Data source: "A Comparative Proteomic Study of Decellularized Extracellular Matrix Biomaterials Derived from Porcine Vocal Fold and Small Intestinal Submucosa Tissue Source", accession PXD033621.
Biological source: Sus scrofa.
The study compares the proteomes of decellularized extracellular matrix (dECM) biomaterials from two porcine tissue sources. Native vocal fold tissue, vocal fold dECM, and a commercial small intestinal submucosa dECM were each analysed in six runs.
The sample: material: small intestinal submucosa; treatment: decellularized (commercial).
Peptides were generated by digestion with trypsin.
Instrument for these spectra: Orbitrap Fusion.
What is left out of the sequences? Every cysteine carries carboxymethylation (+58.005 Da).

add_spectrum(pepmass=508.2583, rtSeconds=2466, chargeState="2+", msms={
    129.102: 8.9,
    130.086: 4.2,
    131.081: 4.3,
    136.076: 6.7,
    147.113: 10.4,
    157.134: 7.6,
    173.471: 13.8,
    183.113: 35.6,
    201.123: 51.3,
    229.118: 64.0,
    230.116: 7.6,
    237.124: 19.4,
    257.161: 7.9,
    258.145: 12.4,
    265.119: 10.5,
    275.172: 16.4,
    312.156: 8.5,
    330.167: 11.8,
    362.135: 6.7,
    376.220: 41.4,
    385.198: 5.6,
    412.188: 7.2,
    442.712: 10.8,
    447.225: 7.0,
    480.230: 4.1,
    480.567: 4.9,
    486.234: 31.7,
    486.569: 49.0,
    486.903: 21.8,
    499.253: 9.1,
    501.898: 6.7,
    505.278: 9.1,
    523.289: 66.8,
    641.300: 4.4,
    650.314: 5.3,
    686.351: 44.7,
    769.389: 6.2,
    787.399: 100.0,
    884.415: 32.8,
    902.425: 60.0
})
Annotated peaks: 147.113 -> y1 +K, 275.172 -> y2 +Q, 376.220 -> y3 +T, 523.289 -> y4 +F, 686.351 -> y5 +Y, 787.399 -> y6 +T, 902.425 -> y7 +D, 229.118 -> b2 +LD, 330.167 -> b3 +T, 129.102 -> y1-H2O, 130.086 -> y1-NH3, 257.161 -> y2-H2O, 258.145 -> y2-NH3, 505.278 -> y4-H2O, 769.389 -> y6-H2O, 385.198 -> y6-H2O^2+, 884.415 -> y7-H2O, 442.712 -> y7-H2O^2+, 312.156 -> b3-H2O, 201.123 -> a2, 499.253 -> prec-H2O^2+, 237.124 -> int TY-CO, 265.119 -> int TY, 412.188 -> int TYF, 136.076 -> Imm-Y
Best hit: LDTYFTQK, confident
Modifications: none; Chemical formula: C47H70N10O15; Calculated mass: 1014.5022 Da; Error: -0.2 ppm; Share of listed intensity explained: 75%; Bond coverage: 7 of 7; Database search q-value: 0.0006; Neutral mass: 1014.502 Da; Order taken from the database: none